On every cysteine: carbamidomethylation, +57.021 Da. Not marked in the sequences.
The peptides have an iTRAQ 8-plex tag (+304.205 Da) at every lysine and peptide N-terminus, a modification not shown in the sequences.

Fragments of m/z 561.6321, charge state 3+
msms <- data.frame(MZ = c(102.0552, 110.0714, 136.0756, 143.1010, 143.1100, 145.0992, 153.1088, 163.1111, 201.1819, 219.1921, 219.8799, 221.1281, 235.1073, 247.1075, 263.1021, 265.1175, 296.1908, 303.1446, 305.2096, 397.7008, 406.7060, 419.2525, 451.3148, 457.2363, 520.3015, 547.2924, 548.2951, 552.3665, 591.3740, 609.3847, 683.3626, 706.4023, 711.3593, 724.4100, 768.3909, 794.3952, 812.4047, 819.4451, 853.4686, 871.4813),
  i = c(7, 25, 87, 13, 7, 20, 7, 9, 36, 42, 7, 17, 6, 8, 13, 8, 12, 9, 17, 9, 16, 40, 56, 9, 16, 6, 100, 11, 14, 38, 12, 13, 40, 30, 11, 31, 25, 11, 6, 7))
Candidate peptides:
- NEYTFDGTK | near certain, 99%
Molecular formula: C61[13C]14H115N17[15N]2O24; Intensity explained: 70%; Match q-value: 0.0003; Precursor neutral mass: 1681.874 Da; Order taken from the database: none
Assigned peaks:
Imm-E 102.0552
Imm-Y 136.0756
int FD-CO 235.1073
int YT-H2O 247.1075
int FD 263.1021
int YT 265.1175
y3-H2O 2+ 296.1908
intact tag 305.2096
b1 419.2525
y1 451.3148
a2 520.3015
b2 548.2951
y2 552.3665
y3-H2O 591.3740
y3 609.3847
a3 683.3626
y4-H2O 706.4023
b3 711.3593
y4 724.4100
b4-H2O 794.3952
b4 812.4047
y5-H2O 853.4686
y5 871.4813

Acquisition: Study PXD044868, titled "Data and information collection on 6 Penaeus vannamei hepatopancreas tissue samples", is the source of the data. Source organism: Penaeus vannamei. Hepatopancreas protein extraction, iTRAQ labelling of pooled subgroups (3 per group), LC-MS/MS on a Q Exactive HF. Sample details: material: hepatopancreas; treatment: white spot syndrome virus infection; time: 12 h post infection. Peptides were generated by digestion with trypsin. Acquisition instrument: Q Exactive HF.